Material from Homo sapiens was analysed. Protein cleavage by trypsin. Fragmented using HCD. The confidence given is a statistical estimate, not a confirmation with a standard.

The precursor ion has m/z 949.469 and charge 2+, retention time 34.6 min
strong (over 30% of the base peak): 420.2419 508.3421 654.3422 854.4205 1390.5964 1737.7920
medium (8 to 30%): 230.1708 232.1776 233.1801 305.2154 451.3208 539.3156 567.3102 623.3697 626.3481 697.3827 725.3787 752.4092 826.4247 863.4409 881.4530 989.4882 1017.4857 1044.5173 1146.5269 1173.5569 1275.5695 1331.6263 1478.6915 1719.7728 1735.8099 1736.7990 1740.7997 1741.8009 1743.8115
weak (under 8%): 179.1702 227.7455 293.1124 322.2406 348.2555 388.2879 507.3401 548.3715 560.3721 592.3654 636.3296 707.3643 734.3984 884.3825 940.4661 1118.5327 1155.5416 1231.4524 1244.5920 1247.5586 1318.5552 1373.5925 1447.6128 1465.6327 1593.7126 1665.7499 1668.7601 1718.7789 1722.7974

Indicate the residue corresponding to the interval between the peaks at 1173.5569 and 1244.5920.
The step is 71.0351; alanine (A) has residue mass 71.0371 and matches it.

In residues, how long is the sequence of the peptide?
11 amino acid residues.

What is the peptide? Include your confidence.
(tmtpro)-DFSAEYEEDGK(tmtpro)
Probability correct: 99%

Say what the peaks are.
451.3208 (y1 +K(tmtpro)); 508.3421 (y2 +G); 623.3697 (y3 +D); 752.4092 (y4 +E); 881.4530 (y5 +E); 1044.5173 (y6 +Y); 1173.5569 (y7 +E); 1244.5920 (y8 +A); 1331.6263 (y9 +S); 1478.6915 (y10 +F); 420.2419 (b1 +(tmtpro)-D); 567.3102 (b2 +F); 654.3422 (b3 +S); 725.3787 (b4 +A); 854.4205 (b5 +E); 1017.4857 (b6 +Y); 1146.5269 (b7 +E); 1275.5695 (b8 +E); 1390.5964 (b9 +D); 1447.6128 (b10 +G); 734.3984 (y4-H2O); 863.4409 (y5-H2O); 1155.5416 (y7-H2O); 636.3296 (b3-H2O); 707.3643 (b4-H2O); 539.3156 (a2); 626.3481 (a3); 697.3827 (a4); 826.4247 (a5); 989.4882 (a6); 1118.5327 (a7); 940.4661 (p-H2O(2+)); 293.1124 (internal-EY); 305.2154 (whole tag)

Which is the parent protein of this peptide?
Apolipoprotein B-100 (APOB, P04114), residues 3953 to 3963.

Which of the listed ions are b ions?
b1, b2, b3, b4, b5, b6, b7, b8, b9 and b10.

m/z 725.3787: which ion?
Ion: b4. m/z: 725.3787. Corresponds to the first 4 residues (DFSA), charge 1+.

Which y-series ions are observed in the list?
y1, y2, y3, y4, y5, y6, y7, y8, y9 and y10.